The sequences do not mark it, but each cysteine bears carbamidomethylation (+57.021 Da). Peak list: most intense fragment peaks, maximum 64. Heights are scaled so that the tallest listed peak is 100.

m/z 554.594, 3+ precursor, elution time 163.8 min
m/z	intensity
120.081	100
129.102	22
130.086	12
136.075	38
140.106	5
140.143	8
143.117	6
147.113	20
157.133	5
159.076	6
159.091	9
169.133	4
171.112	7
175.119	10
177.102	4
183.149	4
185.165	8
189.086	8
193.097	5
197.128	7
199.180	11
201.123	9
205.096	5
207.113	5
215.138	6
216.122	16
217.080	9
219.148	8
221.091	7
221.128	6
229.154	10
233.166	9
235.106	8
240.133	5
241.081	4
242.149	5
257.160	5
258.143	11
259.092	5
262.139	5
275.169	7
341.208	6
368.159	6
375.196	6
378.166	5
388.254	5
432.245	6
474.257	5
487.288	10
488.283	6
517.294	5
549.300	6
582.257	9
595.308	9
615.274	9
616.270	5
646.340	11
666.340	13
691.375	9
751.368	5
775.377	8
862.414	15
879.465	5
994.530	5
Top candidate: FGYVDFASEEELQK (99%)
Modified residues: none; Bonds covered: 10 of 13; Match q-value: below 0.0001; Species: Danio rerio; Observed mass: 1660.760 Da
Peak identities:
- 147.113: y1
- 275.169: y2
- 388.254: y3
- 517.294: y4
- 646.340: y5
- 775.377: y6
- 862.414: y7
- 205.096: b2
- 368.159: b3
- 582.257: b5
- 129.102: y1-H2O
- 130.086: y1-NH3
- 257.160: y2-H2O
- 258.143: y2-NH3
- 177.102: a2
- 159.076: AS internal
- 189.086: SE-CO internal
- 193.097: GY-CO internal
- 217.080: SE internal
- 221.091: GY internal
- 241.081: EE-H2O internal
- 242.149: LQ internal
- 259.092: EE internal
- 378.166: YVD internal
- 120.081: immonium F
- 136.075: immonium Y

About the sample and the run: Sample: Danio rerio. Sample details: material: whole brain homogenate. Digestion of the proteins employed trypsin. Analysis was carried out on Q Exactive.